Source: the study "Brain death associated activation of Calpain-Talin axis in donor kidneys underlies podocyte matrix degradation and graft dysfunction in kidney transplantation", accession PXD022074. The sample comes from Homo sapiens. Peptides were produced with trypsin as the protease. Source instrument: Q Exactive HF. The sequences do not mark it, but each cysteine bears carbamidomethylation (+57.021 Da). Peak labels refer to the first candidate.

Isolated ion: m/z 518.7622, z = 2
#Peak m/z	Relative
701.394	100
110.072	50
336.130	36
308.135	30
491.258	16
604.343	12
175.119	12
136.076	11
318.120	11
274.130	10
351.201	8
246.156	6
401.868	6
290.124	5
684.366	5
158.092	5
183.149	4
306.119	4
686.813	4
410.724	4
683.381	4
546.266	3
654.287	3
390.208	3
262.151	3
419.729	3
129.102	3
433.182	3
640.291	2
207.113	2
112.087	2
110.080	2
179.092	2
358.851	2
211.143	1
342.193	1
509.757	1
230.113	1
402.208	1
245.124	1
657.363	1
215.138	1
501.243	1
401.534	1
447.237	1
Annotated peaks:
imm H: 110.072
imm R-NH3: 112.087
y1-NH3: 158.092
y1: 175.119
internal-PL-CO: 183.149
internal-PL: 211.143
internal-LT: 215.138
internal-TQ: 230.113
y2-NH3: 245.124
y2: 262.151
a3: 308.135
b3-H2O: 318.120
b3: 336.130
y6-H2O^2+: 342.193
y6^2+: 351.201
y3: 390.208
y7-H2O^2+: 410.724
y7^2+: 419.729
b4: 433.182
y4: 491.258
prec-H2O^2+: 509.757
b5: 546.266
y5: 604.343
y6-H2O: 683.381
y6-NH3: 684.366
y6: 701.394
Sequences that fit:
#1 (-17.03)-QSHPLTQSR [firm, 99%]
PTMs: cyclisation to pyroglutamate on the N-terminus; Calculated mass: 1035.5098 Da; Backbone bonds with an ion: 7 of 8; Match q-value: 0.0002; Protein's organism: Homo sapiens; Stretches of unproven order: Q1-S2